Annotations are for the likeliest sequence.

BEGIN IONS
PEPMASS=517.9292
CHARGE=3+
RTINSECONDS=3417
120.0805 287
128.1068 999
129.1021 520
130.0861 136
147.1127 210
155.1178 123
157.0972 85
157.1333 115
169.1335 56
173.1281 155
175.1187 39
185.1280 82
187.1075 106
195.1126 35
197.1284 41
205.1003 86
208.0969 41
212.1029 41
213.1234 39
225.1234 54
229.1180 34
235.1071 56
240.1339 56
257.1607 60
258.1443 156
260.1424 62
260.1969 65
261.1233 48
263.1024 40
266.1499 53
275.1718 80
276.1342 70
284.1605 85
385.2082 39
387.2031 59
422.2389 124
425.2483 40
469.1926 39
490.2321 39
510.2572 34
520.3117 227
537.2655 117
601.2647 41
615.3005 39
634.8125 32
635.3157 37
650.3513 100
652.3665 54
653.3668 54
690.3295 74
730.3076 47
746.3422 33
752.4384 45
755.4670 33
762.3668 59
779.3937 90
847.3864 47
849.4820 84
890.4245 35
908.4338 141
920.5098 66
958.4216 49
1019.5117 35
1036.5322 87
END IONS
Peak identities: 147.11 (y1); 275.17 (y2); 422.24 (y3); 537.27 (y4); 650.35 (y5); 779.39 (y6); 908.43 (y7); 1036.53 (y8); 634.81 (y10++); 284.16 (b2); 385.21 (b3); 129.10 (y1-H2O); 130.09 (y1-NH3); 257.16 (y2-H2O); 258.14 (y2-NH3); 762.37 (y6-NH3); 890.42 (y7-H2O); 1019.51 (y8-NH3); 510.26 (y8-NH3++); 690.33 (y11-NH3++); 266.15 (b2-H2O); 128.11 (a1); 229.12 (internal LD); 235.11 (internal DF-CO); 260.14 (internal MK); 263.10 (internal DF); 276.13 (internal FQ); 490.23 (internal TMKE); 120.08 (immonium F); 635.32 (y10++ M+1)
Putative peptide: (ac)-LQTMKEELDFQK
Assignment confidence: 99%
PTMs: acetylation on the N-terminus | Elemental formula: C68H110N16O23S | Share of listed intensity explained: 64% | Source protein: Prelamin-A/C (LMNA, P02545) | Location: 197-208 | Taxon: Homo sapiens | Precursor neutral mass: 1550.766 Da | Stretches of unproven order: L1-Q2

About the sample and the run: Sample species: Homo sapiens. Experimental condition: clinical group: histologically normal; time: adult; material: testis; extract: SDS-PAGE gel protein fractionation; method: gel fractionation, LTQ Orbitrap Elite; fraction: 10. The enzyme used for digestion was trypsin. Fragmentation technique: HCD.